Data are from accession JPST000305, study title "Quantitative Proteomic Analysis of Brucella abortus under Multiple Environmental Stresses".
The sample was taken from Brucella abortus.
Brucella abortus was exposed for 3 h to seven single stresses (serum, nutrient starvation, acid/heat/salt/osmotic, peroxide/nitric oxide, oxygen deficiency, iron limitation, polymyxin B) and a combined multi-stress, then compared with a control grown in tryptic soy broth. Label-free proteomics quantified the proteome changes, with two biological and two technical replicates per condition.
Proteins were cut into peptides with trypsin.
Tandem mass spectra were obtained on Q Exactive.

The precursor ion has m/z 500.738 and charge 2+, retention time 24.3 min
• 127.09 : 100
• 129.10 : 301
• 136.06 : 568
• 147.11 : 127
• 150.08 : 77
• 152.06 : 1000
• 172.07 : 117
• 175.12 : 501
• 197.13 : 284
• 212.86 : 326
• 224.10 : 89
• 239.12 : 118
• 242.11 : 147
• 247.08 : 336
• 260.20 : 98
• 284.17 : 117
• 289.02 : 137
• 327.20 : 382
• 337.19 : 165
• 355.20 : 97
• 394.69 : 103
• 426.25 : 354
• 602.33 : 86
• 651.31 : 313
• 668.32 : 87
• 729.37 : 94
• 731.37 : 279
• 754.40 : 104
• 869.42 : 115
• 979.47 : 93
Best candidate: MDAAWAAHK
Reliability: 0.99
Chemical formula: C44H65N13O12S | Monoisotopic mass: 999.4596 Da | Intensity explained: 22% | Bond coverage: 5 of 8 | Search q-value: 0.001 | Species: Brucella abortus | Neutral mass: 999.461 Da | Order not fixed by the main ion series: A3-W5
Assigned peaks:
* 129.10 = y1-H2O
* 147.11 = y1
* 247.08 = b2
* 284.17 = y2
* 426.25 = y4
* 754.40 = y7
* 869.42 = y8